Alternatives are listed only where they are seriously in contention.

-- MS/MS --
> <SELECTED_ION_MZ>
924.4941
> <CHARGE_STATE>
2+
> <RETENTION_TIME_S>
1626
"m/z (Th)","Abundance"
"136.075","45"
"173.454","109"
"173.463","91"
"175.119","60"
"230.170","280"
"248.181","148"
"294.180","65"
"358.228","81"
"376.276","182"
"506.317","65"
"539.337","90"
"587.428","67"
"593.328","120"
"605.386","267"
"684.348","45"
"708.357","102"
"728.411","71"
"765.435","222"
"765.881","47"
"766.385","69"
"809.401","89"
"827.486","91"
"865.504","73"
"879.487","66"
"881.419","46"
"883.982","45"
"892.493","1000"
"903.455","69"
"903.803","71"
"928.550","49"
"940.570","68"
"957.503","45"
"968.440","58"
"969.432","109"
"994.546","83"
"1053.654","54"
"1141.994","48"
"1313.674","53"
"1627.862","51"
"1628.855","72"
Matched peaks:
- 175.119: y1+
- 230.170: tag ion
- 358.228: b1+
- 728.411: b4+
- 827.486: b5+
- 892.493: parent-CH4SO++
- 940.570: b6+
- 957.503: y8-CH4SO+
- 1053.654: b7+
- 1313.674: y11-CH4SO+
Rank 1: (+229.16)-QIEQVLIESEQM(+15.99)R (confidence 0.90)
PTMs: a TMT 6/10/11-plex tag on the N-terminus and oxidation on M12
Calculated monoisotopic mass: 1846.9662 Da
Taxon: Homo sapiens
Order not shown by the fragments: I2-Q4, E8-M12

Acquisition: The sample was obtained from Homo sapiens. The sample: material: sperm from semen; clinical group: normal. Enzymatic digestion was performed using trypsin. Fragmentation was carried out by HCD, with Orbitrap Fusion as the instrument.